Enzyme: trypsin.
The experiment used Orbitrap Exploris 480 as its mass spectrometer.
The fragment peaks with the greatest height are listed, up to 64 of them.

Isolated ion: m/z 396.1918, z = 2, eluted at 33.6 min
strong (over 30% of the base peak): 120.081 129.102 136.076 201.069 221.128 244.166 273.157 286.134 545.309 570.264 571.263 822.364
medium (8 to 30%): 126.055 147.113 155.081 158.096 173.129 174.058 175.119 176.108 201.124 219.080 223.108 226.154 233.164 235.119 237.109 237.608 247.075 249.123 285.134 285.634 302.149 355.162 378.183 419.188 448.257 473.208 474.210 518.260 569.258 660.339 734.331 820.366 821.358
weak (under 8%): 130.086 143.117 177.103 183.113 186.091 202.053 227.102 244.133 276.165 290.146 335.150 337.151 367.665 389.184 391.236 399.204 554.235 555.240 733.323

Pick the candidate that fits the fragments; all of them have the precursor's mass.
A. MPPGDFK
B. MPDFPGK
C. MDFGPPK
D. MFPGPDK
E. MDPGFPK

E (MDPGFPK). b and y ions matched to peaks: 2 for A, 3 for B, 6 for C, 2 for D and 8 for E.

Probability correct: 0.99
Fragment assignments: 545.309 (y5) | 120.081 (F immonium) | 244.166 (y2) | 273.157 (y5++) | 129.102 (y1-H2O) | 219.080 (a2) | 247.075 (b2) | 147.113 (y1) | 226.154 (y2-H2O) | 448.257 (y4) | 302.149 (int. PGF) | 660.339 (y6) | 130.086 (y1-NH3) | 391.236 (y3) | 399.204 (int. PGFP)